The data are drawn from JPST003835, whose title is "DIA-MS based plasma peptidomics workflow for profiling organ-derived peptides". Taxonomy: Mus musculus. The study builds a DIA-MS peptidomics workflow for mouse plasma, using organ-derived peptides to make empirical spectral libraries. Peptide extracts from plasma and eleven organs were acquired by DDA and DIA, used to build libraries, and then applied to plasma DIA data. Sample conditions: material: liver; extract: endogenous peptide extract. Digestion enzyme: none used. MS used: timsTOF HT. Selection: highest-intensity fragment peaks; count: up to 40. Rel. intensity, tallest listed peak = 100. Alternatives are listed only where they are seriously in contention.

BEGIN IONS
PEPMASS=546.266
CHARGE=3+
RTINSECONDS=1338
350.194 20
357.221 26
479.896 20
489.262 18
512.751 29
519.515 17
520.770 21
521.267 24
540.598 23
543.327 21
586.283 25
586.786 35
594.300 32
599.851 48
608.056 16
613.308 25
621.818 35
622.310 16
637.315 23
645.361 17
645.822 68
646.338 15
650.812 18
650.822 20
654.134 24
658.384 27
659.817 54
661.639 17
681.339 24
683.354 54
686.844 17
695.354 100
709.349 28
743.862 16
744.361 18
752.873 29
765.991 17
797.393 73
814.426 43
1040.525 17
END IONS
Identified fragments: 357.221 = b3 +SLR, 683.354 = b5 +YY, 797.393 = b6 +N, 1040.525 = b8 +KD, 520.770 = b8++, 586.283 = b9++ +M, 659.817 = b10++ +F, 709.349 = b11++ +V, 752.873 = b12++ +S, 650.812 = b10-H2O++, 743.862 = b12-H2O++, 744.361 = b12-NH3++, 540.598 = parent-NH3+++, 521.267 = b8++ 13C, 586.786 = b9++ 13C
Putative peptide: SLRYYNKDMFVSN (high)
Molecular formula: C73H109N19O22S; Calculated mass: 1635.7715 Da; Share of listed intensity explained: 39%; Cleavages seen: 8 of 12; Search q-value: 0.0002; Residues whose order the peaks leave open: S1-R3, K7-D8